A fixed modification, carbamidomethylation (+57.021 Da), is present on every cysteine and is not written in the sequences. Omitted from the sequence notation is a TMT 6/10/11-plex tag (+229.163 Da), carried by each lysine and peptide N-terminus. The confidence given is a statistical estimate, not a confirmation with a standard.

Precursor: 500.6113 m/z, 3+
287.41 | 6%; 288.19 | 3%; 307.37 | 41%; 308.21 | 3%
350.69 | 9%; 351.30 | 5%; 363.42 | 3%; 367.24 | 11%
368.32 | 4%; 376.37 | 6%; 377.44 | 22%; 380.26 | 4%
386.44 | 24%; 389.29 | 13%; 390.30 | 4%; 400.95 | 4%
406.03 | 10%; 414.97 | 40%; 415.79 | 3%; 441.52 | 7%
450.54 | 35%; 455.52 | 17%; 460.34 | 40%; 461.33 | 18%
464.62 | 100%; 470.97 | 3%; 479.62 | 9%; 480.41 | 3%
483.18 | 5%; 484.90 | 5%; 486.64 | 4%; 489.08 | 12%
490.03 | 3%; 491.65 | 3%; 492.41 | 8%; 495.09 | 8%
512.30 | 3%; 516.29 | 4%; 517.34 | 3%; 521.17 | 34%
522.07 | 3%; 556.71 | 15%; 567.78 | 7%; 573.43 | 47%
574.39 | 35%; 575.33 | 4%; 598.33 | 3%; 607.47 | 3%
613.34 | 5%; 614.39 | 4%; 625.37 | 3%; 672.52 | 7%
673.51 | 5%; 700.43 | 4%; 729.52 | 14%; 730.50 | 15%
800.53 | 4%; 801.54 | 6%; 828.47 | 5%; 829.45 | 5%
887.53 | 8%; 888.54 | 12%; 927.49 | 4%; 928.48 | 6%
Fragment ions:
  389.29 y3
  460.34 y4
  573.43 y5
  672.52 y6
  729.52 y7
  800.53 y8
  400.95 y8^2
  887.53 y9
  367.24 b1
  613.34 b3
  307.37 b3^2
  700.43 b4
  350.69 b4^2
  386.44 b5^2
  828.47 b6
  414.97 b6^2
  927.49 b7
  464.62 b7^2
  521.17 b8^2
  556.71 b9^2
  455.52 b7-18^2
  390.30 y3 isotope
Top hit: HMN(+0.98)SAGVLATLR (good, 95%)
Monoisotopic mass: 1498.8129 Da
Share of listed intensity explained: 59%
Bonds covered: 8 of 11
Taxon: Homo sapiens
Precursor neutral mass: 1498.812 Da

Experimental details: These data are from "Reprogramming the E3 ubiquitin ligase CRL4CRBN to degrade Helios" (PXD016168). Organism(s): Homo sapiens. Sample conditions: run type: fraction series; strain: Jurkat; material: cells; health: T-cell acute lymphoblastic leukemia cell line; time: 4 hours; tmt channels: vehicle (DMSO) x3, ALV1 1 µM, ALV2 1 µM; fraction: 22. The digest was prepared with trypsin. Which instrument and fragmentation? Orbitrap Fusion Lumos and CID. Fragments were measured at unit resolution, so match them within 0.5 m/z.